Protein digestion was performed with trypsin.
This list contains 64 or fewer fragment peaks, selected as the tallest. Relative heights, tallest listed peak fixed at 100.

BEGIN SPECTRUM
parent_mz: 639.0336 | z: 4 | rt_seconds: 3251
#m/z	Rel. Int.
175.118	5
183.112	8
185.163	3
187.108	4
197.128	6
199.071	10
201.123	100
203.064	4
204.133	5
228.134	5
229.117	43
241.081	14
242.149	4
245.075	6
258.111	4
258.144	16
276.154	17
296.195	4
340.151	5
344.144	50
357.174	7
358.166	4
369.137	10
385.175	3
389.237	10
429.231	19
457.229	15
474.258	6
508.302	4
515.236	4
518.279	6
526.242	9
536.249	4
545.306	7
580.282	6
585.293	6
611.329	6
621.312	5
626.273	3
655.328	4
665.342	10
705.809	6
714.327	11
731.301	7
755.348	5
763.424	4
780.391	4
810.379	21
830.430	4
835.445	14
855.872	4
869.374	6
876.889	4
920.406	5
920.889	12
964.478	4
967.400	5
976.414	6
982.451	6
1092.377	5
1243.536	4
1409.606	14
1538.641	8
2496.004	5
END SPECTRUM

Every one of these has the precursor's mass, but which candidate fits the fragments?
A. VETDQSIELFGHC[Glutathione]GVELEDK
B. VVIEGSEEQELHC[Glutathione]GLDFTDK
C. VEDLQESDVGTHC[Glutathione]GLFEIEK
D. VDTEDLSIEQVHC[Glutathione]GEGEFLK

Candidate C, VEDLQESDVGTHC[Glutathione]GLFEIEK. Ion matches (b and y): 2 for A, 1 for B, 14 for C and 1 for D.

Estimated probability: 90%
Fragment assignments:
- 276.15: y2
- 389.24: y3
- 518.28: y4
- 665.34: y5
- 835.45: y7
- 1243.54: y8
- 1538.64: y11
- 876.89: y13++
- 920.41: y14++
- 229.12: b2
- 344.14: b3
- 457.23: b4
- 585.29: b5
- 714.33: b6
- 258.14: y2-H2O
- 810.38: y12-H2O++
- 976.41: y15-NH3++
- 201.12: a2
- 429.23: a4
- 203.06: internal-SD
- 242.15: internal-LQ
- 245.08: internal-ED
- 357.17: internal-DLQ